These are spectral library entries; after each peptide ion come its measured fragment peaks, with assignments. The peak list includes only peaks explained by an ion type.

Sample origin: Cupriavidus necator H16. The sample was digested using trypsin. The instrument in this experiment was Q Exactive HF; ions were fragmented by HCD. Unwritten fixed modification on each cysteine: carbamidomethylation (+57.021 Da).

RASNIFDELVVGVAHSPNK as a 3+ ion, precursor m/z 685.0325
933.443 ... 10000 b8
809.427 ... 7861 y8
1046.527 ... 7412 b9
908.496 ... 7061 y9
1145.595 ... 3633 b10
804.401 ... 3147 b7
542.305 ... 2920 b5
1007.565 ... 2382 y10
467.225 ... 2106 b8^2
653.337 ... 1973 y6
454.751 ... 1935 y9^2
445.241 ... 1888 y4
689.373 ... 1680 b6
185.165 ... 1626 internal LV-CO
358.208 ... 1487 y3
405.217 ... 1365 y8^2
523.767 ... 1359 b9^2
582.299 ... 1304 y5
245.077 ... 1251 internal DE
752.404 ... 1156 y7
213.160 ... 1107 internal LV
263.103 ... 947 internal FD
791.417 ... 934 y8-H2O
1117.600 ... 834 a10
573.301 ... 715 b10^2
890.484 ... 659 y9-H2O
402.704 ... 638 b7^2
1018.532 ... 615 a9
147.113 ... 614 y1
1301.684 ... 607 b12
392.145 ... 576 internal FDE
504.286 ... 564 y10^2
429.221 ... 550 b4
1244.661 ... 498 b11
848.447 ... 496 b16^2
564.291 ... 465 y5-H2O
1471.784 ... 439 b14
256.166 ... 403 internal VVG
989.545 ... 393 y10-H2O
954.001 ... 383 b18^2
Estimated confidence: 99%

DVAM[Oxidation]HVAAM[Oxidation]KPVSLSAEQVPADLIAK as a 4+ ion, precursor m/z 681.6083
727.435 ... 10000 y7
364.221 ... 3340 y7^2
949.461 ... 1676 b18^2
397.208 ... 1609 internal PADL
885.432 ... 1429 b17^2
820.910 ... 1149 b16^2
826.504 ... 1013 y8
958.411 ... 952 b9
510.292 ... 939 internal PADLI
284.124 ... 900 internal PAD
740.339 ... 841 b7
669.299 ... 794 b6
776.386 ... 700 b15-H2O^2
785.391 ... 700 b15^2
187.108 ... 676 a2
630.382 ... 632 y6
240.098 ... 587 internal EQ-H2O
811.378 ... 527 b8
581.329 ... 480 internal PADLIA
812.405 ... 463 b16-NH3^2
201.087 ... 448 internal AE
218.150 ... 416 y2
258.108 ... 406 internal EQ
444.318 ... 381 y4
559.344 ... 368 y5
741.875 ... 361 b14^2
811.904 ... 358 b16-H2O^2
570.234 ... 318 b5
876.927 ... 316 b17-H2O^2 isotope
937.540 ... 304 y9-NH3
331.234 ... 299 y3
215.103 ... 296 b2
954.566 ... 278 y9
940.955 ... 269 b18-NH3^2
288.119 ... 244 internal SAE
1086.503 ... 234 b10
641.816 ... 215 b12^2
200.140 ... 209 y2-H2O
876.425 ... 200 b17-H2O^2
676.334 ... 196 b13-H2O^2
284.161 ... 191 internal PVS
329.146 ... 186 internal AEQ
685.332 ... 180 b13^2
Estimated confidence: 99%